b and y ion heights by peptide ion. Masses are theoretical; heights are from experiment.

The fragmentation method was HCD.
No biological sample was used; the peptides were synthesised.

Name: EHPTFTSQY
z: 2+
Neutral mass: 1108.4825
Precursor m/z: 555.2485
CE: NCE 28
│ Ion m/z │ int │ annotation │
│ 182.081 │ 1000 │ y1 │
│ 267.109 │ 440 │ b2 │
│ 310.140 │ 160 │ y2 │
│ 357.166 │ 170 │ b6^2 │
│ 364.162 │ 30 │ b3 │
│ 397.172 │ 60 │ y3 │
│ 400.682 │ 60 │ b7^2 │
│ 464.712 │ 20 │ b8^2 │
│ 465.209 │ 110 │ b4 │
│ 612.278 │ 300 │ b5 │
│ 645.288 │ 30 │ y5 │
│ 713.325 │ 450 │ b6 │
│ 746.336 │ 90 │ y6 │
│ 800.357 │ 300 │ b7 │
│ 843.388 │ 60 │ y7 │
│ 928.416 │ 450 │ b8 │

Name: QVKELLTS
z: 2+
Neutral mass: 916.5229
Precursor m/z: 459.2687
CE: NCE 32
│ Ion m/z │ int │ annotation │
│ 106.050 │ 650 │ y1 │
│ 207.098 │ 1000 │ y2 │
│ 228.134 │ 90 │ b2 │
│ 485.272 │ 110 │ b4 │
│ 598.356 │ 280 │ b5 │
│ 711.440 │ 200 │ b6 │

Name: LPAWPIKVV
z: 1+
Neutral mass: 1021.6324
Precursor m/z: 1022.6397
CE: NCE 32
│ Ion m/z │ int │ annotation │
│ 211.144 │ 540 │ b2 │
│ 282.181 │ 510 │ b3 │
│ 345.250 │ 460 │ y3 │
│ 468.261 │ 480 │ b4 │
│ 555.386 │ 1000 │ y5 │
│ 565.313 │ 330 │ b5 │
│ 678.397 │ 260 │ b6 │
│ 741.466 │ 330 │ y6 │
│ 806.492 │ 400 │ b7 │
│ 905.561 │ 410 │ b8 │
│ 909.556 │ 200 │ y8 │

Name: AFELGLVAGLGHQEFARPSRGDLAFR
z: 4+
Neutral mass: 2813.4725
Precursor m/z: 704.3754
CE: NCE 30
│ Ion m/z │ int │ annotation │
│ 175.119 │ 50 │ y1 │
│ 219.113 │ 350 │ b2 │
│ 348.155 │ 270 │ b3 │
│ 461.239 │ 40 │ b4 │
│ 506.309 │ 70 │ y4 │
│ 509.775 │ 20 │ y9^2 │
│ 518.261 │ 60 │ b5 │
│ 596.308 │ 30 │ y15^3 │
│ 615.315 │ 100 │ y16^3 │
│ 631.345 │ 60 │ b6 │
│ 653.010 │ 40 │ y17^3 │
│ 672.017 │ 380 │ y18^3 │
│ 678.357 │ 10 │ y6 │
│ 695.696 │ 680 │ y19^3 │
│ 696.878 │ 20 │ y12^2 │
│ 728.719 │ 590 │ y20^3 │
│ 730.413 │ 20 │ b7 │
│ 761.400 │ 20 │ y13^2 │
│ 766.414 │ 220 │ y21^3 │
│ 785.421 │ 1000 │ y22^3 │
│ 823.115 │ 400 │ y23^3 │
│ 866.130 │ 280 │ y24^3 │
│ 893.958 │ 10 │ y15^2 │
│ 922.469 │ 30 │ y16^2 │
│ 1007.522 │ 20 │ y18^2 │
│ 1043.041 │ 40 │ y19^2 │
│ 1092.575 │ 20 │ y20^2 │

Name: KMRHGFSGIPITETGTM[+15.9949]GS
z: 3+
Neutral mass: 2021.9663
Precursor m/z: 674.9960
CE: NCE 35
│ Ion m/z │ int │ annotation │
│ 106.050 │ 240 │ y1 │
│ 163.071 │ 200 │ y2 │
│ 310.107 │ 270 │ y3 │
│ 379.200 │ 80 │ b6^2 │
│ 411.154 │ 60 │ y4 │
│ 416.244 │ 50 │ b3 │
│ 422.716 │ 80 │ b7^2 │
│ 451.227 │ 500 │ b8^2 │
│ 507.769 │ 1000 │ b9^2 │
│ 553.303 │ 70 │ b4 │
│ 556.295 │ 310 │ b10^2 │
│ 569.224 │ 60 │ y6 │
│ 612.837 │ 350 │ b11^2 │
│ 663.361 │ 190 │ b12^2 │
│ 727.882 │ 240 │ b13^2 │
│ 757.393 │ 70 │ b6 │
│ 778.406 │ 40 │ b14^2 │
│ 806.917 │ 70 │ b15^2 │
│ 844.425 │ 40 │ b7 │
│ 857.441 │ 70 │ b16^2 │
│ 901.446 │ 320 │ b8 │
│ 1014.530 │ 580 │ b9 │

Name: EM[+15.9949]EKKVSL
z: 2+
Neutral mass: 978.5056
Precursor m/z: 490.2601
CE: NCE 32
│ Ion m/z │ int │ annotation │
│ 132.102 │ 340 │ y1 │
│ 219.134 │ 1000 │ y2 │
│ 277.085 │ 130 │ b2 │
│ 287.700 │ 30 │ y5^2 │
│ 318.202 │ 40 │ y3 │
│ 352.221 │ 20 │ y6^2 │
│ 381.197 │ 50 │ b6^2 │
│ 406.128 │ 30 │ b3 │
│ 424.713 │ 440 │ b7^2 │
│ 425.739 │ 270 │ y7^2 │
│ 446.297 │ 250 │ y4 │
│ 534.223 │ 20 │ b4 │
│ 574.392 │ 250 │ y5 │
│ 662.318 │ 120 │ b5 │
│ 703.435 │ 310 │ y6 │
│ 761.386 │ 190 │ b6 │
│ 848.418 │ 120 │ b7 │

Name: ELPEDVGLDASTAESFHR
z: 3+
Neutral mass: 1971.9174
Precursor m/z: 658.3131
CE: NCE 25
│ Ion m/z │ int │ annotation │
│ 175.119 │ 54 │ y1 │
│ 243.134 │ 162 │ b2 │
│ 373.683 │ 27 │ y6^2 │
│ 424.206 │ 27 │ y7^2 │
│ 467.723 │ 27 │ y8^2 │
│ 503.241 │ 27 │ y9^2 │
│ 546.278 │ 81 │ y4 │
│ 560.755 │ 54 │ y10^2 │
│ 645.807 │ 324 │ y12^2 │
│ 675.321 │ 108 │ y5 │
│ 695.341 │ 108 │ y13^2 │
│ 746.358 │ 162 │ y6 │
│ 752.855 │ 243 │ y14^2 │
│ 817.376 │ 135 │ y15^2 │
│ 847.406 │ 54 │ y7 │
│ 865.903 │ 1000 │ y16^2 │
│ 934.438 │ 54 │ y8 │
│ 1005.475 │ 54 │ y9 │
│ 1120.502 │ 54 │ y10 │
│ 1290.607 │ 27 │ y12 │